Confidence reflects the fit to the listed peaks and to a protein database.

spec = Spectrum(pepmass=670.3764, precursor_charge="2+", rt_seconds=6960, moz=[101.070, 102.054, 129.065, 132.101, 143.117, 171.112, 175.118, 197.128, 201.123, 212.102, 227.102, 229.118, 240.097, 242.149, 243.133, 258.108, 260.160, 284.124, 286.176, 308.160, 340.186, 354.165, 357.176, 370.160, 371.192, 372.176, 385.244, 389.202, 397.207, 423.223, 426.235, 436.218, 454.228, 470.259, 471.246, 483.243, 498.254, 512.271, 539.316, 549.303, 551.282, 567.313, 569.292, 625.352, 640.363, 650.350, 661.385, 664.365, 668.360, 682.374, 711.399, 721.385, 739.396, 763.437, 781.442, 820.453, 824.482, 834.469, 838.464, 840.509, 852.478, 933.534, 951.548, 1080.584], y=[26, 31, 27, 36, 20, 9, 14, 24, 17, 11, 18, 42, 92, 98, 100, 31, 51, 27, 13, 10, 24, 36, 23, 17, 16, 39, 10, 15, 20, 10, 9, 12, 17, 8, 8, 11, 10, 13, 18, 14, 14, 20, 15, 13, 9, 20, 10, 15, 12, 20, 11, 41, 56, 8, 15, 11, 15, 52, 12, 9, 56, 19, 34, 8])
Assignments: 132.101 -> y1, 260.160 -> y2, 389.202 -> y3, 171.112 -> b2, 454.228 -> b5, 567.313 -> b6, 668.360 -> b7, 739.396 -> b8, 852.478 -> b9, 951.548 -> b10, 1080.584 -> b11, 242.149 -> y2-H2O, 243.133 -> y2-NH3, 371.192 -> y3-H2O, 372.176 -> y3-NH3, 470.259 -> y4-H2O, 471.246 -> y4-NH3, 436.218 -> b5-H2O, 549.303 -> b6-H2O, 650.350 -> b7-H2O, 721.385 -> b8-H2O, 834.469 -> b9-H2O, 933.534 -> b10-H2O, 143.117 -> a2, 426.235 -> a5, 539.316 -> a6, 640.363 -> a7, 711.399 -> a8, 824.482 -> a9, 201.123 -> int. VE-CO, 227.102 -> int. PE, 229.118 -> int. VE, 240.097 -> int. EQ-H2O, 258.108 -> int. EQ, 284.124 -> int. GPE, 286.176 -> int. LTA, 340.186 -> int. PEL, 357.176 -> int. VEQ, 385.244 -> int. TAIV, 397.207 -> int. LGPE, 512.271 -> int. PELTA, 625.352 -> int. PELTAI, 101.070 -> imm. Q, 102.054 -> imm. E
Leading candidate: GLGPELTAIVEQL (prob. 99%)
Chemical formula: C60H102N14O20; Error: -0.9 ppm; Intensity explained: 80%; Cleavages seen: 9 of 12; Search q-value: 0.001; Peptide ends: one end was not made by the enzyme; Residues whose order the peaks leave open: G1-L2, G3-E5

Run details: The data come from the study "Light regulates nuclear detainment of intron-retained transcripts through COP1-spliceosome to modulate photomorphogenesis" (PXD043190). The origin of the sample is Arabidopsis thaliana. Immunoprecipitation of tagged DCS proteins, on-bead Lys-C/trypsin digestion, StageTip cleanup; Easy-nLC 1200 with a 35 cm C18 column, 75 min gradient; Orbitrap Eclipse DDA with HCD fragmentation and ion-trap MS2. Recorded for this sample: genotype: DCS3 overexpression (HA tag); treatment: immunoprecipitation bait DCS3 (HA tag). Digestion protease: trypsin. Peptide fragmentation: HCD.